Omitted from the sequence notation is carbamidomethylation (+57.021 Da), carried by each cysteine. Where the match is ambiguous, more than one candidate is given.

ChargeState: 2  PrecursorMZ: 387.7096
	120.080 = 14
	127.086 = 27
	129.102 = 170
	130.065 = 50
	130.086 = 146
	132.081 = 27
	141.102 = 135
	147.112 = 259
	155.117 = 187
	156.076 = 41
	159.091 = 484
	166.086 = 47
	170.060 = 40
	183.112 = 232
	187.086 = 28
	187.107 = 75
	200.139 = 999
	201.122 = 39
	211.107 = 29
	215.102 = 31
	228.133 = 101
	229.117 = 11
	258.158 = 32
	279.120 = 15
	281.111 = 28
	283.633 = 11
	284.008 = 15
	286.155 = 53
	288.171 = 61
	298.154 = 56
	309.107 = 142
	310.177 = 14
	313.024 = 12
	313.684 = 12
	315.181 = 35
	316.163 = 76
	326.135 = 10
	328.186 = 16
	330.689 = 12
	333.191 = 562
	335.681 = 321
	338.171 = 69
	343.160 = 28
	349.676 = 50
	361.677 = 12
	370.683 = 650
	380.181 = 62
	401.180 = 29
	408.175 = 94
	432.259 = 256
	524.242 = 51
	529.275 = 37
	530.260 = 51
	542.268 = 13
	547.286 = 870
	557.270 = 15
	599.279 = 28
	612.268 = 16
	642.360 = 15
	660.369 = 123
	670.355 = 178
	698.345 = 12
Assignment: NIDVWK
Estimated confidence: 0.99
Precursor error: -3.3 ppm
Backbone bonds with an ion: 5 of 5
Protein's organism: Homo sapiens
Residues the ladder does not order: none
Assigned peaks: 129.102 (y(1)-H2O) | 130.086 (y(1)-NH3) | 147.112 (y(1)) | 159.091 (immonium W) | 187.107 (int. DV-CO) | 200.139 (a(2)) | 201.122 (int. ID-CO) | 211.107 (b(2)-NH3) | 215.102 (int. DV) | 228.133 (b(2)) | 229.117 (int. ID) | 258.158 (int. VW-CO) | 286.155 (int. VW) | 315.181 (y(2)-H2O) | 316.163 (y(2)-NH3) | 326.135 (b(3)-NH3) | 328.186 (int. IDV) | 330.689 (y(5) 2+) | 333.191 (y(2)) | 343.160 (b(3)) | 401.180 (int. DVW) | 432.259 (y(3)) | 529.275 (y(4)-H2O) | 530.260 (y(4)-NH3) | 547.286 (y(4)) | 642.360 (y(5)-H2O) | 660.369 (y(5))

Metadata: Sample origin: Homo sapiens. Protease: trypsin. The data were collected using HCD fragmentation.